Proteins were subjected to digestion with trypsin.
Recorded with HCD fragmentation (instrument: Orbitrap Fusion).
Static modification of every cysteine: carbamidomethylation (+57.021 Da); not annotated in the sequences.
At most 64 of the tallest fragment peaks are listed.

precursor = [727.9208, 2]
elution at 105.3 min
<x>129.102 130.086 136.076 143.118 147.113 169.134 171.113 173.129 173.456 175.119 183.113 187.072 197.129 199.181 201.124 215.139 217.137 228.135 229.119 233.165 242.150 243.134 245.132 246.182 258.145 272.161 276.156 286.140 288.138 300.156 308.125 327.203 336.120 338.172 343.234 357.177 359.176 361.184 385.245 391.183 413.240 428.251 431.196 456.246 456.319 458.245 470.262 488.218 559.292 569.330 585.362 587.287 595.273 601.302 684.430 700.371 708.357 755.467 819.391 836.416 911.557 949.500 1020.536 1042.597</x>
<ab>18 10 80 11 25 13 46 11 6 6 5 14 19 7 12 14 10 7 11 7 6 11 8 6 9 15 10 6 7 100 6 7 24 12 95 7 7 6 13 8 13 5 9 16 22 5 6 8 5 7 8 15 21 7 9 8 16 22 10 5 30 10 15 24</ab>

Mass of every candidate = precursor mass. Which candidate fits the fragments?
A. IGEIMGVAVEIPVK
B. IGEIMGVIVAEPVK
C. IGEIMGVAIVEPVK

A
b and y ion matches: 14 for A, 11 for B and 12 for C.

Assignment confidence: secure
Peak assignments: 147.113 -> y1, 246.182 -> y2, 343.234 -> y3, 456.319 -> y4, 585.362 -> y5, 684.430 -> y6, 755.467 -> y7, 911.557 -> y9, 1042.597 -> y10, 171.113 -> b2, 300.156 -> b3, 413.240 -> b4, 601.302 -> b6, 700.371 -> b7, 129.102 -> y1-H2O, 130.086 -> y1-NH3, 143.118 -> a2, 272.161 -> a3, 385.245 -> a4, 169.134 -> int. PV-CO, 187.072 -> int. GE, 197.129 -> int. PV, 201.124 -> int. VE-CO, 215.139 -> int. EI-CO, 217.137 -> int. IM-CO, 228.135 -> int. GVA, 229.119 -> int. VE, 243.134 -> int. EI, 245.132 -> int. IM, 288.138 -> int. MGV, 327.203 -> int. GVAV, 359.176 -> int. MGVA, 431.196 -> int. GEIM